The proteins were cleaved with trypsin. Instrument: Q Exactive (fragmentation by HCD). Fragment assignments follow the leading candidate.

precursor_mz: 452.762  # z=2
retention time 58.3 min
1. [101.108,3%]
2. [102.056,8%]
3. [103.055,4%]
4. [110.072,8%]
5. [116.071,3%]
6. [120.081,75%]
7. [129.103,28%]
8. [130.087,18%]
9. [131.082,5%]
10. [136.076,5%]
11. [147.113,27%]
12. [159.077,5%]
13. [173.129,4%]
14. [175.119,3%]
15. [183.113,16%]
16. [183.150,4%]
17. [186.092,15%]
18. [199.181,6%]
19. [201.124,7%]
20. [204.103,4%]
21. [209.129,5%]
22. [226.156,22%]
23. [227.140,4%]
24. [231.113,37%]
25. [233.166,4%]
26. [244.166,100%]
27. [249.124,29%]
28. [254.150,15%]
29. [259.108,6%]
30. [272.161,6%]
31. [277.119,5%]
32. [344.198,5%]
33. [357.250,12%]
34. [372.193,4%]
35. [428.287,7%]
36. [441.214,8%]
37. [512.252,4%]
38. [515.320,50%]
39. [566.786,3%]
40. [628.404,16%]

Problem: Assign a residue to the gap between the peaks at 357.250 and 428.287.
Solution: The gap amounts to 71.037; the matching residue is alanine (A) at residue mass 71.037.

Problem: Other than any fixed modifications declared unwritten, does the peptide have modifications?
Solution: The answer is no.

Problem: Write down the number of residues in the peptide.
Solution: It contains 8 residues.

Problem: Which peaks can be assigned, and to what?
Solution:
Imm-K 101.108
a1 102.056
Imm-F 120.081
y1-H2O 129.103
y1-NH3 130.087
internal SA-CO 131.082
y1 147.113
internal SA 159.077
internal IS-CO 173.129
internal IS-H2O 183.113
internal IS 201.124
y2-H2O 226.156
y2-NH3 227.140
y2 244.166
a2 249.124
internal ISA-H2O 254.150
b2-H2O 259.108
internal ISA 272.161
b2 277.119
y3 357.250
b3-H2O 372.193
y4 428.287
y5 515.320
y6 628.404

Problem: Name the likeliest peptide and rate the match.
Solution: EFISALPK - 0.99

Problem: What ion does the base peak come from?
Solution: m/z 244.166 = y2; the last 2 residues (PK), charge 1+.

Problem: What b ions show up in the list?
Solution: b2.